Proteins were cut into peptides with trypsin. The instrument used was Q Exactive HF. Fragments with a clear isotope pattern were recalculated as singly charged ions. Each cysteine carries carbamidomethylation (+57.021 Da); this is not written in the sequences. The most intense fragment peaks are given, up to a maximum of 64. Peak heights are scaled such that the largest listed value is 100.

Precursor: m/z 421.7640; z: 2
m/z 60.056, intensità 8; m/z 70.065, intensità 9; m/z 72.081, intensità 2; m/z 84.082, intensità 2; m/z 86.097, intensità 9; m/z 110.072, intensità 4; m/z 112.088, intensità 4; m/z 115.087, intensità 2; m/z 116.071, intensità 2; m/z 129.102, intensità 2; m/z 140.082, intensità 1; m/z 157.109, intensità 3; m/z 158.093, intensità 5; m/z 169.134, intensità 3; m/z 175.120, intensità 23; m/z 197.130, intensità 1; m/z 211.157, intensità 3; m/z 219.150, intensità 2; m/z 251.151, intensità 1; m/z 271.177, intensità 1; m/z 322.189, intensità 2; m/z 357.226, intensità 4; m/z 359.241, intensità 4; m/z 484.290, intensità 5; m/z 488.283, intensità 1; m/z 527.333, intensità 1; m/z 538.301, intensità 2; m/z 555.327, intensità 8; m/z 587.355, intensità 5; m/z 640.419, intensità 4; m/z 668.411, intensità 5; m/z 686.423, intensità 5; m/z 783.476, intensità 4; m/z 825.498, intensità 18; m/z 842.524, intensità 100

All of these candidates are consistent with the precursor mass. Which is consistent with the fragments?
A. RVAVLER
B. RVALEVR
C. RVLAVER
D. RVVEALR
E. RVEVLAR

Result: D, RVVEALR.

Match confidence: 99%
Identified fragments: 175.120 -> y1; 359.241 -> y3; 488.283 -> y4; 587.355 -> y5; 686.423 -> y6; 484.290 -> b4; 555.327 -> b5; 668.411 -> b6; 157.109 -> y1-H2O; 158.093 -> y1-NH3; 271.177 -> y2-NH3; 538.301 -> b5-NH3; 527.333 -> a5; 640.419 -> a6; 842.524 -> p; 72.081 -> imm(V); 86.097 -> imm(L/I); 112.088 -> imm(R-NH3)